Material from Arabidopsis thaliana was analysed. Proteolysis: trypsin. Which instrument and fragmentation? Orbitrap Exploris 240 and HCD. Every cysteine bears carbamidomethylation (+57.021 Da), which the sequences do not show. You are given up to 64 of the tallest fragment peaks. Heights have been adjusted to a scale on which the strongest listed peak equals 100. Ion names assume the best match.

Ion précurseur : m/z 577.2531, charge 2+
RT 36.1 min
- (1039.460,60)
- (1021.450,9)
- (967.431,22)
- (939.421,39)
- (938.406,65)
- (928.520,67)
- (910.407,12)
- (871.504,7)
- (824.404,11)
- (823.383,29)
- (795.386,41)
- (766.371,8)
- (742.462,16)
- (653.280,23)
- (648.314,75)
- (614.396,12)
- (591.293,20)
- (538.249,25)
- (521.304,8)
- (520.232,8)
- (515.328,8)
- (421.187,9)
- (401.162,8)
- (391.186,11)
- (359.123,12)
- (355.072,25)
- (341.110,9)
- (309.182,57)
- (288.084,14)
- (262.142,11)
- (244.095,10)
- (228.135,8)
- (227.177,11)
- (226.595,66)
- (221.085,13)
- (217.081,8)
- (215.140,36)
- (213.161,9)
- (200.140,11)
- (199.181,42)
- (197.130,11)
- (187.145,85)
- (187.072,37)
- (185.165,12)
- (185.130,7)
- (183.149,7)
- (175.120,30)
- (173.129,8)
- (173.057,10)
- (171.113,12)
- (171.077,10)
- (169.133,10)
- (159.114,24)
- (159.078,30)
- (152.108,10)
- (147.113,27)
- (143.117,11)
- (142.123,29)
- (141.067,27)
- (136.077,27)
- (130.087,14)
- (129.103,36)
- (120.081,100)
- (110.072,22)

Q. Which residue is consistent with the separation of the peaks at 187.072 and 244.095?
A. The gap amounts to 57.023; the matching residue is glycine (G) at residue mass 57.021.

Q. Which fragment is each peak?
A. 175.12 = y1; 421.19 = y3; 591.29 = y5; 648.31 = y6; 795.39 = y7; 910.41 = y8; 967.43 = y9; 187.07 = b2; 244.10 = b3; 359.12 = b4; 341.11 = b4-H2O; 159.08 = a2; 228.14 = GGI internal; 288.08 = DGD internal; 120.08 = imm(F)

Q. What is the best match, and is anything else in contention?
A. ADGDFGGIMDR
Conf.: 99%
Could also be: none found

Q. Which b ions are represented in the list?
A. b2, b3 and b4.